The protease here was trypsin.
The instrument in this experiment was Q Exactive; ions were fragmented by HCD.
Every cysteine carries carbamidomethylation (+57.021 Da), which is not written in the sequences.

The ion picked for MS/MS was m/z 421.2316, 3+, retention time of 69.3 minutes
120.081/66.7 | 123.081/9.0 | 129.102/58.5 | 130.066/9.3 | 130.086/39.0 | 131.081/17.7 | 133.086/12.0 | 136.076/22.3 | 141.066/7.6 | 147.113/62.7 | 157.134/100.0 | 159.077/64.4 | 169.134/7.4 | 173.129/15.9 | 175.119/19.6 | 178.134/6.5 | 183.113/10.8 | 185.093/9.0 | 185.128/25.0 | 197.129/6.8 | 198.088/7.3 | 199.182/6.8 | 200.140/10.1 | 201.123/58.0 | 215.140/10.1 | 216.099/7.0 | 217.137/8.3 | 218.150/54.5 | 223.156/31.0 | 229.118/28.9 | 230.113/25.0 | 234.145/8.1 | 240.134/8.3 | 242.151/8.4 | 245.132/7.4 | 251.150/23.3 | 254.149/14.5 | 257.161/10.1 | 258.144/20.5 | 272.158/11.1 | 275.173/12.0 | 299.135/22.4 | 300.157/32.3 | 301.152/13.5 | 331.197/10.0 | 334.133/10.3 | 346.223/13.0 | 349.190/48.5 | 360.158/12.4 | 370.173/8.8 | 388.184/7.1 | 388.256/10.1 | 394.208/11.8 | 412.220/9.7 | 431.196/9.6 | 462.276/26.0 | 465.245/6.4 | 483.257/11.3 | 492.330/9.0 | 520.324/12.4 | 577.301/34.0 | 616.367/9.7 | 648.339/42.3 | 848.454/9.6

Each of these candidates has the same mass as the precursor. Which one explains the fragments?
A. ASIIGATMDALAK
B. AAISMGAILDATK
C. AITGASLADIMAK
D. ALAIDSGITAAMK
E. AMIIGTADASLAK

Pick C, AITGASLADIMAK. Matched ions (b and y): 5 for A, 1 for B, 8 for C, 3 for D and 2 for E.

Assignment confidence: near certain
Ion assignments:
y1 147.11
y2 218.15
y3 349.19
y4 462.28
y5 577.30
y6 648.34
y8 848.45
b2 185.13
y1-H2O 129.10
y1-NH3 130.09
y2-H2O 200.14
y2-NH3 201.12
b6-H2O 483.26
a2 157.13
int(GAS-H2O) 198.09
int(GAS) 216.10
int(TGA) 230.11
int(LAD) 300.16
int(DIM) 360.16
int(ADIM) 431.20